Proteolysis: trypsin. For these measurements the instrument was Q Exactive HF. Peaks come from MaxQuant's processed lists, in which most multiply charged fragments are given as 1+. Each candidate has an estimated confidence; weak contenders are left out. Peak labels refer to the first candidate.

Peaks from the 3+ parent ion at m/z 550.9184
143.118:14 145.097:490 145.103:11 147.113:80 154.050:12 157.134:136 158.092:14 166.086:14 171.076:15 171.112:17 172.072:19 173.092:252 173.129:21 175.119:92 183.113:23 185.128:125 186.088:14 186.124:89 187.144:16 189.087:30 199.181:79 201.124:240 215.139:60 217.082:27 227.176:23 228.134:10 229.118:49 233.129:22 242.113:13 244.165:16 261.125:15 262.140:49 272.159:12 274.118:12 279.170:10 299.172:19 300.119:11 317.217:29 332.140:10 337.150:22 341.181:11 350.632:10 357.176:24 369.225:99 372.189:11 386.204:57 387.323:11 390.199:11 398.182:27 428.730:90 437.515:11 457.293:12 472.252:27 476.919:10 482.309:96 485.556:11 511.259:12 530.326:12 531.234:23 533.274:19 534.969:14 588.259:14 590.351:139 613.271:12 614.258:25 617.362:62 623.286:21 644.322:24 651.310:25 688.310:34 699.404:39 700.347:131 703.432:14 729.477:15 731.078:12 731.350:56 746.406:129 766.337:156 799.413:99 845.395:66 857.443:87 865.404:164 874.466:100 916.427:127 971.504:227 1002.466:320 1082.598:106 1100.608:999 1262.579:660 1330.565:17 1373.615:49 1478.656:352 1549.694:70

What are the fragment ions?
145.10 a2
147.11 y1
173.09 b2
242.11 b3-H2O
262.14 y2
372.19 y3-H2O
390.20 y3
398.18 int PYH
623.29 y10-NH3++
651.31 y5
766.34 y6
865.40 y7
1002.47 y8
1262.58 y10
1373.62 y11-H2O
1478.66 y12
1549.69 y13

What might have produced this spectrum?
TASEPYHVDNFQDK, 99%

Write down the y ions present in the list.
y1, y2, y3, y5, y6, y7, y8, y10, y12 and y13.

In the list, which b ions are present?
b2.